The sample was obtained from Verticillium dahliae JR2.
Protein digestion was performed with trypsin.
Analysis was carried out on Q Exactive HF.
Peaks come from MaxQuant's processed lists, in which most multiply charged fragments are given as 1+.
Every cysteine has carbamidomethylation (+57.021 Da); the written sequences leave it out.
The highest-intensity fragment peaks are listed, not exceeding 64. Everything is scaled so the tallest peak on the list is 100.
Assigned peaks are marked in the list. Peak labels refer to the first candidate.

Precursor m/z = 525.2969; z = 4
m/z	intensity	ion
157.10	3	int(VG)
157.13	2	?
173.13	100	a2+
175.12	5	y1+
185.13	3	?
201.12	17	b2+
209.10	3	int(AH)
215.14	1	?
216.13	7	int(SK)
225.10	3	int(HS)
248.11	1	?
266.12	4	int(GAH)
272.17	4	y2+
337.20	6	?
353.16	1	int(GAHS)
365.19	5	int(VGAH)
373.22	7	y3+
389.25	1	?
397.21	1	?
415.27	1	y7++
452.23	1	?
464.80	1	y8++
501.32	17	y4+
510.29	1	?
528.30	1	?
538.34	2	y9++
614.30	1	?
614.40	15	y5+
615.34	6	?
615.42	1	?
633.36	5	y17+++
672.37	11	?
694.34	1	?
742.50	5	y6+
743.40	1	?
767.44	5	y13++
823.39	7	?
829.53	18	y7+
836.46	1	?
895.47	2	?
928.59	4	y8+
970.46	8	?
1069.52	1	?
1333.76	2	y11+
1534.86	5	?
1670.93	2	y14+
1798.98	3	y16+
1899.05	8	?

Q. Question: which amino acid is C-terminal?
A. Residue: arginine (R).

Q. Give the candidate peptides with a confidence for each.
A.
#1 SIVGAHSIEEFVSKLKTPR (confidence 99%)

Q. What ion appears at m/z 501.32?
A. At m/z 501.32 the ion is y4+, which denotes the last 4 residues (KTPR), charge 1+.

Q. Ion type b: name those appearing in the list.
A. b2.

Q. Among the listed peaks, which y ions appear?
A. y1, y2, y3, y4, y5, y6, y7, y8, y9, y11, y13, y14, y16 and y17.

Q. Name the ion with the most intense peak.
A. That's a2+ at m/z 173.13, in other words the first 2 residues (SI), charge 1+, minus CO.